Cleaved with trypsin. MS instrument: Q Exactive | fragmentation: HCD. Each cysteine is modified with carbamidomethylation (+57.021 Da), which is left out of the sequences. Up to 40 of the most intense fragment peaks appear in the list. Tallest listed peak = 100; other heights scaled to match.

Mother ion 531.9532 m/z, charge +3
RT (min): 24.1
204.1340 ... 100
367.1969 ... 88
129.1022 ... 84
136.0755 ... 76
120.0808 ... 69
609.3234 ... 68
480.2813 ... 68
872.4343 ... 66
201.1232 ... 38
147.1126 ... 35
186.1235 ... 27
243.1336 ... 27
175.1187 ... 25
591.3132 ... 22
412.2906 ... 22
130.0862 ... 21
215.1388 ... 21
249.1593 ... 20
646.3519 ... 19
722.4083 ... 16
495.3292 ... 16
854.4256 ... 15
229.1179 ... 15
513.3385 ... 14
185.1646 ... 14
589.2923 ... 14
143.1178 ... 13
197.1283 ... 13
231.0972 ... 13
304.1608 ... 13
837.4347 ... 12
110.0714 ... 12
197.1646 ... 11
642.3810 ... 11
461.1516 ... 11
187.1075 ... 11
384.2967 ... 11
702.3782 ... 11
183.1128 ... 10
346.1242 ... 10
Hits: {"KIGLTEDDLELYGK": "secure, 99%"}
PTMs: none | Formula: C71H116N16O25 | Mass error: +5.0 ppm | Intensity explained: 80% | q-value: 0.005 | Precursor neutral mass: 1592.838 Da
Peak labels: y2 at 204.13 | y3 at 367.20 | y1-H2O at 129.10 | Imm-Y at 136.08 | y5 at 609.32 | y4 at 480.28 | b8 at 872.43 | int. DL-CO at 201.12 | y1 at 147.11 | y2-H2O at 186.12 | int. LE at 243.13 | y5-H2O at 591.31 | b4 at 412.29 | y1-NH3 at 130.09 | int. LT at 215.14 | y6 at 722.41 | b5-H2O at 495.33 | b8-H2O at 854.43 | int. DL at 229.12 | b5 at 513.34 | int. LT-H2O at 197.13 | int. TE at 231.10 | y7 at 837.43 | b6 at 642.38 | int. TEDD at 461.15 | y2-NH3 at 187.11 | a4 at 384.30 | int. TED at 346.12